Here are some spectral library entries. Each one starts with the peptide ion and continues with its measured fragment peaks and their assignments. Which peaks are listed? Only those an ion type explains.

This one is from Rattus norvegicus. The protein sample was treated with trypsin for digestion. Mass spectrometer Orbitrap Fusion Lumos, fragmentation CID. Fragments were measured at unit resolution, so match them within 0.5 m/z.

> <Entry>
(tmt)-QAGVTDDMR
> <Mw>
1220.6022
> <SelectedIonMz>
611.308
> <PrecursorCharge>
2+
m/z	intensità	assegnazione
306.1	67	y2
358.2	7	b1
421.1	7	y3
585.3	5	b4
602.1	16	parent-H2O++
801.4	18	b6
864.5	6	y8
916.4	100	b7
1047.5	5	b8
Certainty: 98%

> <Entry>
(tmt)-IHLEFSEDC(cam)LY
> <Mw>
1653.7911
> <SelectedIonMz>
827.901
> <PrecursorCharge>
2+
m/z	intensità	assegnazione
680.7	100	b9++
722.3	13	b4
737.3	56	b10++
818.9	30	parent-H2O++
869.4	15	b5
933.2	11	y7
1085.5	15	b7
1200.6	12	b8
Certainty: 99%

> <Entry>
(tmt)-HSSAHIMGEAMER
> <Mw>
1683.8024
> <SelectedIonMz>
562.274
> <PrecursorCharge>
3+
m/z	intensità	assegnazione
375.3	100	b5++
417.9	16	b10+++
431.8	58	b6++
497.3	27	b7++
525.7	7	b8++
537.2	8	y9++
541.2	19	b3
556.2	17	parent-H2O+++
590.4	8	b9++
612.3	22	b4
626.0	10	b10++
635.2	8	y5
692.3	42	y6
693.3	7	y6 13C
749.5	11	b5
823.3	75	y7
824.4	16	y7 13C
936.4	20	y8
937.5	7	y8 13C
Certainty: 99%

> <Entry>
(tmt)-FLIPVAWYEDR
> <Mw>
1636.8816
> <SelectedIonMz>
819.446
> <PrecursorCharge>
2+
m/z	intensità	assegnazione
377.2	19	b1
490.3	43	b2
565.8	7	y9-H2O++
575.4	7	a3
603.4	55	b3
768.3	7	y5
771.6	29	a5
810.5	8	parent-H2O++
870.5	12	b6
1035.5	100	y8
1036.5	7	y8 13C
1056.7	8	b7
1148.6	20	y9
1219.8	8	b8
1261.7	22	y10
1348.8	13	b9
1463.8	19	b10
Certainty: 99%